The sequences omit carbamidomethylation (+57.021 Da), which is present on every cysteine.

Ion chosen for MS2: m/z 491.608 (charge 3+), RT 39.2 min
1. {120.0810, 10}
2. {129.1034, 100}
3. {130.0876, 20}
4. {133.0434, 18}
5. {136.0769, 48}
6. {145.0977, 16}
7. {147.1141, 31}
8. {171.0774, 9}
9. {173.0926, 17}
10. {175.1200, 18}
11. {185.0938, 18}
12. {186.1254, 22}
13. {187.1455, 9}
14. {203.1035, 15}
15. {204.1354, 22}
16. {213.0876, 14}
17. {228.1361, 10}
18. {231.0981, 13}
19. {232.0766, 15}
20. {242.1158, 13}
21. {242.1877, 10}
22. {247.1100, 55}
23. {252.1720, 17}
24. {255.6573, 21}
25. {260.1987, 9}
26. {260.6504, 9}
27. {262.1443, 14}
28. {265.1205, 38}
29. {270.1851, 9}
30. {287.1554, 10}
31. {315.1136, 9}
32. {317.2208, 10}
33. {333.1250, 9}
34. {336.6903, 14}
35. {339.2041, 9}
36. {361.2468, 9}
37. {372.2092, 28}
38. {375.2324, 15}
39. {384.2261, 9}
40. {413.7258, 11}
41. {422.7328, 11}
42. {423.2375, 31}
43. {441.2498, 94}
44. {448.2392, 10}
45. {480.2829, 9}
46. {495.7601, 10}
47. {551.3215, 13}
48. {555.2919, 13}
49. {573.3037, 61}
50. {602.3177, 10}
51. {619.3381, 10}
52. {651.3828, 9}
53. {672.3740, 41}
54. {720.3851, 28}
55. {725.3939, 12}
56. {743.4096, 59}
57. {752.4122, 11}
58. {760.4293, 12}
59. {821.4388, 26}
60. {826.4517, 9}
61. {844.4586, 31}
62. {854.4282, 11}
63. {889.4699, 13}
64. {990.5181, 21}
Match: (fo)-KLNVTEQEKIDK (confidence 55%); or K(fo)LNVTEQEKIDK (confidence 20%); or none of these (confidence 25%)
Observed mass: 1471.802 Da
Fragment ions (top candidate):
129.1034  a1
130.0876  y1-NH3
147.1141  y1
242.1877  a2
252.1720  b2-H2O
262.1443  y2
270.1851  b2
372.2092  y6-NH3^2
375.2324  y3
384.2261  b3
495.7601  y8^2
602.3177  y10^2
743.4096  y6-NH3
760.4293  y6
889.4699  y7
990.5181  y8

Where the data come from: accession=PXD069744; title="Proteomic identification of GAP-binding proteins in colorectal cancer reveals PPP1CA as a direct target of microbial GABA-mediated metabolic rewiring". Sampled organism(s): Homo sapiens. RKO lysates incubated with GAP or DMSO (DARTS), SDS-PAGE, in-gel reduction, alkylation and trypsin digestion; nanoLC C18 30-min gradient, data-dependent MS/MS on Orbitrap, label-free. Sample details: strain: RKO; material: cell lysate; health: colorectal cancer; treatment: vehicle (DMSO). Digestion of the proteins employed trypsin. The spectra come from Orbitrap Fusion Lumos, and fragmentation was by HCD.